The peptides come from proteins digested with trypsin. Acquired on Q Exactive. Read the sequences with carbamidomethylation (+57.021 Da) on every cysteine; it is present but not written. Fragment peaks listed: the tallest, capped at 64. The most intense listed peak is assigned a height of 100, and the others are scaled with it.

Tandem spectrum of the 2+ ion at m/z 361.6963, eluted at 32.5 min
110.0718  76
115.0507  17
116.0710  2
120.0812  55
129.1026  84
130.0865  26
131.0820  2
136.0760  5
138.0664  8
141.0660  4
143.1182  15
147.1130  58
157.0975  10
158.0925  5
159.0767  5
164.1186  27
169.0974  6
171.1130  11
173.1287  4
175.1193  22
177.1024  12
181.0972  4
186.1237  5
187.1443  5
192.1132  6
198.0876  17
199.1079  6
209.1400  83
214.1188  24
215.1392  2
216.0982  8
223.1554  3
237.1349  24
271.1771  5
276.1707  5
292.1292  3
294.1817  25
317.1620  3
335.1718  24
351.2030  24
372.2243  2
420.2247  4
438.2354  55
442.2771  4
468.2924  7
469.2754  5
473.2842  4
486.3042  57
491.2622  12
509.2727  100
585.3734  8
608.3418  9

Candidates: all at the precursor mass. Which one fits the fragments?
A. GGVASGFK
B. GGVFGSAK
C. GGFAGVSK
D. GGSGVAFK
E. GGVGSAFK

A. b and y ions with a match: 8 for A, 5 for B, 3 for C, 4 for D and 6 for E.

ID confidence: firm
Ion assignments:
115.0507	b2
120.0812	imm F
129.1026	y1-H2O
130.0865	y1-NH3
131.0820	internal AS-CO
141.0660	internal AS-H2O
143.1182	internal VA-CO
147.1130	y1
157.0975	internal GV
159.0767	internal AS
171.1130	internal VA
186.1237	a3
198.0876	internal ASG-H2O
214.1188	b3
216.0982	internal ASG
276.1707	y2-H2O
292.1292	internal SGF
294.1817	y2
351.2030	y3
420.2247	y4-H2O
438.2354	y4
491.2622	y5-H2O
509.2727	y5
608.3418	y6